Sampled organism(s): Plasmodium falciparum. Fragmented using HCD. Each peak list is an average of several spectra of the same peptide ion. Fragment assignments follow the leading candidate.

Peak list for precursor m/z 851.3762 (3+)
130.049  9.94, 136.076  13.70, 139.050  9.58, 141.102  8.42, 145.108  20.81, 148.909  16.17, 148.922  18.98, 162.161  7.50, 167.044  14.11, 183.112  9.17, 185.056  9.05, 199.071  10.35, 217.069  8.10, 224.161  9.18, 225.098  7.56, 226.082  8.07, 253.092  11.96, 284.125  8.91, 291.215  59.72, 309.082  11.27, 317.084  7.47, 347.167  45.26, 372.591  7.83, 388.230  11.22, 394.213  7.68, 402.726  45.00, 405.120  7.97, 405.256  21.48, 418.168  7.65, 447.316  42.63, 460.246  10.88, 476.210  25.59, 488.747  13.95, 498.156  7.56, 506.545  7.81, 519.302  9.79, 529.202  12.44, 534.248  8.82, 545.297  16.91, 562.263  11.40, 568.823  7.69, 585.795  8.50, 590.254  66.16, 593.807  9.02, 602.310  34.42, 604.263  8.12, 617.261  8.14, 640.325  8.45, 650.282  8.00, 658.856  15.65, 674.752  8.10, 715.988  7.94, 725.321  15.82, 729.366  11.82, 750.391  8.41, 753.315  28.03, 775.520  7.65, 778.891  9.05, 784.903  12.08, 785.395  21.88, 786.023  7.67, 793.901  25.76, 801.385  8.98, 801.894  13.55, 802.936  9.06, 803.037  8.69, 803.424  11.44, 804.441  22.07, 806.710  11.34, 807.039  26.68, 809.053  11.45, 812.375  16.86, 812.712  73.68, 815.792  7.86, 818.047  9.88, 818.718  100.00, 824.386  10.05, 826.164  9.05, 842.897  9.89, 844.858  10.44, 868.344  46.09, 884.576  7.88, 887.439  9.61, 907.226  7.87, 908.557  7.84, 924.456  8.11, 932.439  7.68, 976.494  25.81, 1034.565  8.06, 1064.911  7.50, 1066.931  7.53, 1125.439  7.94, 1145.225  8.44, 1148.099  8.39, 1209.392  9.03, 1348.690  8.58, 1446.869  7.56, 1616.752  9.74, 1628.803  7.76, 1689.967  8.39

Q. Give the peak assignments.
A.
291.22	y1 +K[iTRAQ4plex]
447.32	y2 +R
224.16	y2^2
804.44	y5 +NQD
402.73	y5^2
460.25	y6^2 +D
976.49	y7 +G
488.75	y7^2
545.30	y8^2 +L
602.31	y9^2 +N
658.86	y10^2 +L
842.90	y13^2 +SS[Phospho]N
347.17	b2 +[iTRAQ4plex]-SD
476.21	b3 +E
590.25	b4 +N
753.32	b5 +Y
868.34	b6 +D
394.21	y5-17^2
593.81	y9-17^2
750.39	y12-98^2
793.90	y13-98^2
562.26	a4
725.32	a5
818.72	prec-98^3
136.08	Y immonium
145.11	intact tag

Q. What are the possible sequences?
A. [iTRAQ4plex]-SDENYDSS[Phospho]NLNLGDNQDRK[iTRAQ4plex], 90% / [iTRAQ4plex]-SDENYDS[Phospho]SNLNLGDNQDRK[iTRAQ4plex], 5%

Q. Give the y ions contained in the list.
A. y1, y2, y5, y6, y7, y8, y9, y10 and y13.